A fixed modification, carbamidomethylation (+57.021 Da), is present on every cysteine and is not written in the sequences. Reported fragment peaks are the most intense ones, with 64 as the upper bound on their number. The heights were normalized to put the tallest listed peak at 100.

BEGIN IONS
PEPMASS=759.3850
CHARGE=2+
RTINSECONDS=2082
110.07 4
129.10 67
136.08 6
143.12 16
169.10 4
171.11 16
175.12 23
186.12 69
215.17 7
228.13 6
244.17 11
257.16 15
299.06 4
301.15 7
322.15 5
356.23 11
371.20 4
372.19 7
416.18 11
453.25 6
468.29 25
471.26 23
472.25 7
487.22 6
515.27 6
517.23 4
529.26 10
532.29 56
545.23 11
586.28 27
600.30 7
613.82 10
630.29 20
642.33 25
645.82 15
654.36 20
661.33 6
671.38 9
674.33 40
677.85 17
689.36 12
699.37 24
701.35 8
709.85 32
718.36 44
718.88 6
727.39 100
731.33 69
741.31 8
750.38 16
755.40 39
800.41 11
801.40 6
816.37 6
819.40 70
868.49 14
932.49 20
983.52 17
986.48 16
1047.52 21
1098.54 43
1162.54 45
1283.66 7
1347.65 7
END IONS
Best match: VAGKDDITGEPLM[Oxidation]R (0.99)
Modifications: oxidation on M13; Molecular formula: C63H108N18O23S; Monoisotopic mass: 1516.7555 Da; Error: -0.1 ppm; Backbone bonds with an ion: 12 of 13; Protein: Adenylate kinase (adenylate, D7FV44); Protein positions: 168-181; Species: Ectocarpus siliculosus; Observed mass: 1516.755 Da; Order not shown by the fragments: P11-L12
Explained peaks: 175.12 (y1+); 322.15 (y2+); 532.29 (y4+); 661.33 (y5+); 718.36 (y6+); 819.40 (y7+); 932.49 (y8+); 1047.52 (y9+); 1162.54 (y10+); 645.82 (y11++); 1347.65 (y12+); 674.33 (y12++); 709.85 (y13++); 171.11 (b2+); 228.13 (b3+); 356.23 (b4+); 471.26 (b5+); 586.28 (b6+); 699.37 (b7+); 800.41 (b8+); 986.48 (b10+); 468.29 (y4-CH4SO+); 515.27 (y4-NH3+); 654.36 (y6-CH4SO+); 755.40 (y7-CH4SO+); 868.49 (y8-CH4SO+); 983.52 (y9-CH4SO+); 1098.54 (y10-CH4SO+); 613.82 (y11-CH4SO++); 1283.66 (y12-CH4SO+); 642.33 (y12-CH4SO++); 677.85 (y13-CH4SO++); 453.25 (b5-H2O+); 143.12 (a2+); 671.38 (a7+); 727.39 (p-CH4SO++); 750.38 (p-H2O++); 186.12 (internal GK); 257.16 (internal AGK); 301.15 (internal GKD); 372.19 (internal AGKD); 416.18 (internal GKDD)

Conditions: In terms of species, the sample is from Ectocarpus siliculosus. The sample: strain: Ec32; material: histones from isolated nuclei; extract: acid-extracted histones, SDS-PAGE gel band, protease digest. The proteins had been digested by trypsin. Fragmentation was carried out by HCD, with Q Exactive HF-X as the instrument.